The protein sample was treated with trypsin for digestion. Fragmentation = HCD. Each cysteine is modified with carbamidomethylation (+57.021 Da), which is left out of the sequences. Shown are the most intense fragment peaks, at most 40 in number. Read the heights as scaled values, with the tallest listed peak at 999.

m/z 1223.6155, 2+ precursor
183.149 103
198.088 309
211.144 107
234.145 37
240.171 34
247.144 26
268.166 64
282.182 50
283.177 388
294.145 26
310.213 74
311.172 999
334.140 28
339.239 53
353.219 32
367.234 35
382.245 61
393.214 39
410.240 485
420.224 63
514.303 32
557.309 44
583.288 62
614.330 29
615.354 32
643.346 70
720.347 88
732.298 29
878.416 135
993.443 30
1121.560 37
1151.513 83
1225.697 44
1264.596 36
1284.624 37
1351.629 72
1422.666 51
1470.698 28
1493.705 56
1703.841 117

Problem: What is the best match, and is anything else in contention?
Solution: (+43.01)-GPLVFGEPIAASLGTDGTHYWSK, probability 90%

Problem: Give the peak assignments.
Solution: 234.145 is y2+; 420.224 is y3+; 583.288 is y4+; 720.347 is y5+; 878.416 is y7+; 993.443 is y8+; 1151.513 is y10+; 1264.596 is y11+; 1351.629 is y12+; 1422.666 is y13+; 1493.705 is y14+; 1703.841 is y16+; 198.088 is b2+; 311.172 is b3+; 410.240 is b4+; 557.309 is b5+; 614.330 is b6+; 283.177 is a3+; 382.245 is a4+; 183.149 is internal-PL-CO; 211.144 is internal-PL; 247.144 is internal-VF; 282.182 is internal-PIA; 310.213 is internal-PLV; 334.140 is internal-FGE; 353.219 is internal-PIAA; 514.303 is internal-PLVFG; 643.346 is internal-PLVFGE

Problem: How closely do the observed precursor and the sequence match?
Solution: By calculation the m/z is 1223.6055, which means an error of +8.2 ppm.

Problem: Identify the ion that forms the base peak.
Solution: The ion b3+ accounts for m/z 311.172: the first 3 residues (GPL), charge 1+.